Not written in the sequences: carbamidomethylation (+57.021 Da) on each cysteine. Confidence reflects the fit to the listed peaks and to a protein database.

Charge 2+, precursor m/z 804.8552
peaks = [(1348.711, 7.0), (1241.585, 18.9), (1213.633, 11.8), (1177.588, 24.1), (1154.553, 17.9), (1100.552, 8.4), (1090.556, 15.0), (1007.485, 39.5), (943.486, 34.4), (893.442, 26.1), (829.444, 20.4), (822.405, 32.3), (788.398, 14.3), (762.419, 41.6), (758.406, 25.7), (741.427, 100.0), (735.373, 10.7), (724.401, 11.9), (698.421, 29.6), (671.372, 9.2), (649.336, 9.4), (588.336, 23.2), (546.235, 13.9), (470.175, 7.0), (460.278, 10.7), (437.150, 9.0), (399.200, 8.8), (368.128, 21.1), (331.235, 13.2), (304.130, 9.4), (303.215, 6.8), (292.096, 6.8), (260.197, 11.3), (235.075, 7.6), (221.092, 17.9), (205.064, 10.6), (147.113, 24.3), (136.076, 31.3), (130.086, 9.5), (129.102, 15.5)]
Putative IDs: {"YGM[Oxidation]SFNASM[Oxidation]GAEAIK": "almost certain, 99%"}
Mods: oxidation on M3 and oxidation on M9 | Theoretical neutral mass: 1607.6960 Da | Mass error: -0.1 ppm | Intensity explained: 65% | Bonds covered: 12 of 14
Fragment annotation:
129.102: y1-H2O
130.086: y1-NH3
136.076: immonium Y
147.113: y1
205.064: int. GM[Oxidation]
221.092: b2
235.075: int. M[Oxidation]S
260.197: y2
292.096: int. GM[Oxidation]S
304.130: b3-CH4SO
331.235: y3
368.128: b3
437.150: b4-H2O
460.278: y4
588.336: y6
671.372: y7-CH4SO
735.373: y7
758.406: y8-CH4SO
822.405: y8
829.444: y9-CH4SO
893.442: y9
943.486: y10-CH4SO
1007.485: y10
1090.556: y11-CH4SO
1154.553: y11
1177.588: y12-CH4SO
1241.585: y12

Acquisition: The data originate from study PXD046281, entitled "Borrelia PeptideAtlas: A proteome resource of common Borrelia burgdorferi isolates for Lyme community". The analysed material came from Borreliella burgdorferi. Sample conditions: run type: fraction series; strain: B31-5A4; extract: total proteome, high pH reversed-phase fractionation; fraction: fraction 4.